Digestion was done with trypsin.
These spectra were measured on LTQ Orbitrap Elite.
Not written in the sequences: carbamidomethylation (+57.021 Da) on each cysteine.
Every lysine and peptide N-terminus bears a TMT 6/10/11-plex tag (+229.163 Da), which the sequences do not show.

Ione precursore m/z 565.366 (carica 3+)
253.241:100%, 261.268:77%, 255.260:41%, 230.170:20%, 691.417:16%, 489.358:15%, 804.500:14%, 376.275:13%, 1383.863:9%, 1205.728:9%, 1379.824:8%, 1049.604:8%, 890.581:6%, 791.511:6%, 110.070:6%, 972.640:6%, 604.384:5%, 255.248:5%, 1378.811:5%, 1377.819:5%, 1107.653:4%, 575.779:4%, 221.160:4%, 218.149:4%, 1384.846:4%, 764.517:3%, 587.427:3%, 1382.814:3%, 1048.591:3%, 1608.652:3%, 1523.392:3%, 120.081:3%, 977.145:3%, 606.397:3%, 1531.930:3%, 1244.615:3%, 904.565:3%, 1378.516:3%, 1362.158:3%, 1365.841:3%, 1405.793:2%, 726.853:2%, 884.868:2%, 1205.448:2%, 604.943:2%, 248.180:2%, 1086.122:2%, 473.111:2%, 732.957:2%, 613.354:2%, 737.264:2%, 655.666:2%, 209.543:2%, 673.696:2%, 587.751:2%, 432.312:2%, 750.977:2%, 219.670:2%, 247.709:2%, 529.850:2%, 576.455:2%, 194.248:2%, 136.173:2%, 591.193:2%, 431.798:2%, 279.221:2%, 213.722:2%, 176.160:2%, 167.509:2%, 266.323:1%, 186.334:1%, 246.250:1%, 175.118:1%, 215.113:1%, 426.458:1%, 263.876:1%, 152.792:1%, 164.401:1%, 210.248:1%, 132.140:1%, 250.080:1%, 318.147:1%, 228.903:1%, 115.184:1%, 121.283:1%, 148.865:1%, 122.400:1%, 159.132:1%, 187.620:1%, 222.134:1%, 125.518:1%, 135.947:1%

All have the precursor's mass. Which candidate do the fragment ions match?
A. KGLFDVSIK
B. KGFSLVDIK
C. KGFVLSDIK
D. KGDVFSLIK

Choice C, KGFVLSDIK. Matched b and y ions: 5 for A, 7 for B, 10 for C and 5 for D.

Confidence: confident, 99%
Labelled peaks:
120.08	immonium F
230.17	intact tag
376.28	y1+
489.36	y2+
587.43	b1+
604.38	y3+
691.42	y4+
791.51	b3+
804.50	y5+
890.58	b4+
1107.65	y8+
1205.73	b7+